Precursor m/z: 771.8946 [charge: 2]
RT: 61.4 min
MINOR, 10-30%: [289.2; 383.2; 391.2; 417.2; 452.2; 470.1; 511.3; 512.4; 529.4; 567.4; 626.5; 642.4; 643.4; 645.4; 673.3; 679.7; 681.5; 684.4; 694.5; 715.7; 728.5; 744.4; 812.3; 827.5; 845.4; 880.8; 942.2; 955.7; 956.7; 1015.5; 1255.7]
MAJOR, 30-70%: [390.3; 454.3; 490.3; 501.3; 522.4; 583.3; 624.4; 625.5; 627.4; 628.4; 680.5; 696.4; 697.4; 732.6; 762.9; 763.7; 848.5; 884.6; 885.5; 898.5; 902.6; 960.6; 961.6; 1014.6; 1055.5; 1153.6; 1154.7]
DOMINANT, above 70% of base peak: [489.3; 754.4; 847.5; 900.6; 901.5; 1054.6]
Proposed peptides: {"[Gln->pyro-Glu]-QAESALLDSGVVTNR": "99%"}
Modifications: cyclisation to pyroglutamate on the N-terminus | Calculated mass: 1541.7686 Da | Mass error: +3.9 ppm | Explained intensity: 35% | Bond coverage: 8 of 14 | Observed mass: 1541.775 Da
Peak identities: y4 = 489.3 | y8 = 847.5 | b11 = 1054.6 | y3 = 390.3 | parent-H2O^2 = 762.9 | b7 = 696.4 | b6 = 583.3 | b9 = 898.5 | y9 = 960.6 | y7 = 732.6 | b12 = 1153.6 | b11 isotope = 1055.5 | y8 isotope = 848.5 | b5 = 470.1 | y3 isotope = 391.2 | b5-H2O = 452.2 | y6 = 645.4 | y2 = 289.2

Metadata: The sample derives from Cutibacterium granulosum DSM 20700. Cleaved with trypsin. MS instrument: Orbitrap Fusion Lumos | fragmentation: CID. Fragment tolerance: 0.5 m/z.